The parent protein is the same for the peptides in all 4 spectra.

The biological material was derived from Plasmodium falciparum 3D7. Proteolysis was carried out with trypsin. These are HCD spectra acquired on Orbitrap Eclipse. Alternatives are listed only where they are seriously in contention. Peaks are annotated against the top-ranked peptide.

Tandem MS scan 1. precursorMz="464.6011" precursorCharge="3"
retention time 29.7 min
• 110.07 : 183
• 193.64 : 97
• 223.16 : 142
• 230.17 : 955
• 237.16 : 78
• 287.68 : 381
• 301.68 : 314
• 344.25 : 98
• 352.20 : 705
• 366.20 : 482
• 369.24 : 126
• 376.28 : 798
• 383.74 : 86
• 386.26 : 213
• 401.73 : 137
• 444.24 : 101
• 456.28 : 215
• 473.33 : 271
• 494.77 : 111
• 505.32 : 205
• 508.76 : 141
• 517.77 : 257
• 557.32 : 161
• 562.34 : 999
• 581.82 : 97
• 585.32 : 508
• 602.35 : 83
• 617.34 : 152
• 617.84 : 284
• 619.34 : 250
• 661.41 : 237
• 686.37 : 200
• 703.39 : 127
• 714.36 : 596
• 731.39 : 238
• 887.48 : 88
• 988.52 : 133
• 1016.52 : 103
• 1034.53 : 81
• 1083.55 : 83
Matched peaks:
mz,ion
376.28,y1
505.32,y2
562.34,y3
661.41,y4
193.64,b1^2
237.16,b2^2
602.35,b3
301.68,b3^2
731.39,b4
366.20,b4^2
887.48,b6
444.24,b6^2
1016.52,b7
508.76,b7^2
988.52,y7-18
456.28,b2-17
585.32,b3-17
714.36,b4-17
703.39,a4
230.17,tag ion
Putative peptide: [+229.1629]-RSEEVGEK[+229.1629]
Conf.: 99%

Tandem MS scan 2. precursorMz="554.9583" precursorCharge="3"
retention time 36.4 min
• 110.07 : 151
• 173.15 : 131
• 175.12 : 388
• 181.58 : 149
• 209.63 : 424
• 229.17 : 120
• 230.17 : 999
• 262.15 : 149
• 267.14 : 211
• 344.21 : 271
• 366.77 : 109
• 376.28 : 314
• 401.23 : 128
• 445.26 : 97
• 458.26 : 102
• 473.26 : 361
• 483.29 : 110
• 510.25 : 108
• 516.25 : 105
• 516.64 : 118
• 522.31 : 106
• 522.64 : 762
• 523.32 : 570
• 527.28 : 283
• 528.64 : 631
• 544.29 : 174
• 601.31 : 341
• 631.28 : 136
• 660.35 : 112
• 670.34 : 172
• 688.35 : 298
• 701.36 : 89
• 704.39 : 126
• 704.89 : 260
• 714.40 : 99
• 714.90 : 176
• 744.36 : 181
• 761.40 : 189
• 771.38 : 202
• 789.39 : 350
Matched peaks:
mz,ion
175.12,y1
209.63,y3^2
267.14,y4^2
761.40,y6
344.21,b1
473.26,b2
544.29,b3
601.31,b4
688.35,b5
789.39,b6
401.23,y3-17
516.25,y4-17
631.28,y5-17
744.36,y6-17
670.34,b5-18
771.38,b6-18
445.26,a2
660.35,a5
230.17,tag ion
Putative peptide: [+229.1629]-NEAGSTILDDSRR
Conf.: 99%

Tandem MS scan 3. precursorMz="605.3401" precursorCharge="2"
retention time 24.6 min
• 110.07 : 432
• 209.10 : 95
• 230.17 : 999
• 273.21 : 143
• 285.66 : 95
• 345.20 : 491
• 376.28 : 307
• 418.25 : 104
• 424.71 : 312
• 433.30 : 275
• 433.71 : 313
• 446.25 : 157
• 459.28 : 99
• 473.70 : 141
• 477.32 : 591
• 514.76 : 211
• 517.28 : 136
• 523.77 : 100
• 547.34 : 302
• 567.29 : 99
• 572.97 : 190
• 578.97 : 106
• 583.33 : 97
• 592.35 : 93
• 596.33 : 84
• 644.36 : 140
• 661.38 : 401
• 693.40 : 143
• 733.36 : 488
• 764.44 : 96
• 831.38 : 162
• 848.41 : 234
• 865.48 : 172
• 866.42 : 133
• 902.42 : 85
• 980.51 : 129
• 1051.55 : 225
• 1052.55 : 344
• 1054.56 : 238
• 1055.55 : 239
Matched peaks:
mz,ion
376.28,y1
477.32,y2
592.35,y3
693.40,y4
764.44,y5
865.48,y6
345.20,b1
446.25,b2
517.28,b3
733.36,b5
418.25,a2
596.33,precursor-18^2
230.17,tag ion
Putative peptide: [+229.1629]-DTATDTK[+229.1629]
Conf.: 99%

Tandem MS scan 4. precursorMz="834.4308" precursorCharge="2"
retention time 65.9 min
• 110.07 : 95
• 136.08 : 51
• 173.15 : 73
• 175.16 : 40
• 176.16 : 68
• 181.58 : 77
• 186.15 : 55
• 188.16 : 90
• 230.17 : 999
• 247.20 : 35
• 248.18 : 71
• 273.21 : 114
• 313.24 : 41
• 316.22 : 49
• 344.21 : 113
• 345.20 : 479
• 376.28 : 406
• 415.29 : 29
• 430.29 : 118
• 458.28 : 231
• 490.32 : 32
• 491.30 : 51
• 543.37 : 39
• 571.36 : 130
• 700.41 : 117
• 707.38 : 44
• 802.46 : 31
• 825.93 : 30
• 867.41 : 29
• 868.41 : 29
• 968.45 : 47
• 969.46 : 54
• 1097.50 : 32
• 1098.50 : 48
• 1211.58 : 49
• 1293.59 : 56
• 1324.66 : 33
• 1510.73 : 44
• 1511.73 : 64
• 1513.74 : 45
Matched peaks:
mz,ion
376.28,y1
491.30,y2
707.38,y4
867.41,y5
968.45,y6
1097.50,y7
345.20,b1
458.28,b2
571.36,b3
700.41,b4
430.29,a2
543.37,a3
230.17,tag ion
868.41,y5 13C
969.46,y6 13C
Putative peptide: [+229.1629]-DLLETC[+57.0215]SEDK[+229.1629]
Conf.: 99%

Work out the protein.
Erythrocyte binding antigen-181 (PF3D7_0102500, Q8I2B4).